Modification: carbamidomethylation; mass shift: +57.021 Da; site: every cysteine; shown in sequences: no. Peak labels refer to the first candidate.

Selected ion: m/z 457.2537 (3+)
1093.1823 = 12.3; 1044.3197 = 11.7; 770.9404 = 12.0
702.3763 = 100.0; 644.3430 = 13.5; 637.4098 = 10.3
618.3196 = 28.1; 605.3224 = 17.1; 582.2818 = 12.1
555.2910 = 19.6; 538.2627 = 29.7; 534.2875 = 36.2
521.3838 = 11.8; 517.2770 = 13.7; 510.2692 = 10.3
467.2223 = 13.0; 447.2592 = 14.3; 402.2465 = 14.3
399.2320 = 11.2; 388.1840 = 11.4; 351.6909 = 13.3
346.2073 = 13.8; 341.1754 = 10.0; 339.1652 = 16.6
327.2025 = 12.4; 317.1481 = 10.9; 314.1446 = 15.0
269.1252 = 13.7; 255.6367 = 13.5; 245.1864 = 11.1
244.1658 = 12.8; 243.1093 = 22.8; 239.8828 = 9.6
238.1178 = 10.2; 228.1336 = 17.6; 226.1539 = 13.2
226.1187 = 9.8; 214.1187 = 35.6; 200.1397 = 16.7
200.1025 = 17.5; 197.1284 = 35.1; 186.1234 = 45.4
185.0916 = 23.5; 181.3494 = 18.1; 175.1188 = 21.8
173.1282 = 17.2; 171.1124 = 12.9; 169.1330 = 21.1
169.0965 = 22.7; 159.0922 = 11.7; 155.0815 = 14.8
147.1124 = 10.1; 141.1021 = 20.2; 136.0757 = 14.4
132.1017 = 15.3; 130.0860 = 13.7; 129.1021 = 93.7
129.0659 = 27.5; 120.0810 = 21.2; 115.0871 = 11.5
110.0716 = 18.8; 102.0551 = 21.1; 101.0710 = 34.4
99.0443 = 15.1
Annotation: 147.11 (y(1)) | 346.21 (y(4)) | 447.26 (y(5)) | 534.29 (y(6)) | 605.32 (y(7)) | 702.38 (y(8)) | 351.69 (y(8)++) | 129.07 (b(2)) | 200.10 (b(3)) | 555.29 (b(6)) | 129.10 (y(1)-H2O) | 130.09 (y(1)-NH3) | 200.14 (y(2)-H2O) | 399.23 (y(9)-H2O++) | 538.26 (b(6)-NH3) | 101.07 (a(2)) | 314.14 (int AQN)
Peptide matches:
- GAAQNIIPASTGAAK (confidence 99%)
PTMs: none
Mass error: +2.3 ppm
Intensity explained: 38%
Precursor neutral mass: 1368.739 Da
Residues the ladder does not order: G1-A2, Q4-I6, G12-A14

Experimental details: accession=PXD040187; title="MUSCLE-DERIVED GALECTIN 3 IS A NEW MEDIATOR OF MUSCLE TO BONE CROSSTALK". The analysed material came from Mus musculus. Proteins were cut into peptides with trypsin. Mass spectrometer: Q Exactive.